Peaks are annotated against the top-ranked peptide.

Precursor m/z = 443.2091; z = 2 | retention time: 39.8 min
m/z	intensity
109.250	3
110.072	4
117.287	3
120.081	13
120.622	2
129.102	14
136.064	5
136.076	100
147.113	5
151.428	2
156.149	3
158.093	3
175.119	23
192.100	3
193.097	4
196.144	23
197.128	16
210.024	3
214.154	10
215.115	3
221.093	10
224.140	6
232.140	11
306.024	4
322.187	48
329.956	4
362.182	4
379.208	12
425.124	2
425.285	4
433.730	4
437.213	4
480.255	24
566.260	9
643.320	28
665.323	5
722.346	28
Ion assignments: y1 at 175.119, y2 at 322.187, y3 at 437.213, y4 at 566.260, y5 at 665.323, y6 at 722.346, b2 at 221.093, y1-NH3 at 158.093, a2 at 193.097, imm F at 120.081, imm Y at 136.076
Assignment: YGVEDFR
Posterior probability: 99%
Runners-up: none found
Modifications: none
Formula: C40H56N10O13
Calculated monoisotopic mass: 884.4028 Da
Mass error: +0.9 ppm
Share of listed intensity explained: 55%
Bond coverage: 6 of 6
Protein match: Amino acid transporter heavy chain SLC3A1 (SLC3A1, Q07837)
Residues: 175-181
Protein's organism: Homo sapiens

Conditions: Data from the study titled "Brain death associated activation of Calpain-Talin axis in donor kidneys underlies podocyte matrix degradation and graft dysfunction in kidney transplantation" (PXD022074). The sample was sourced from Homo sapiens. Recorded for this sample: run type: fraction series; material: kidney cortex biopsy, pooled; fraction: gel slice 08. Protein cleavage by trypsin. Measurements were performed with Q Exactive HF as the instrument.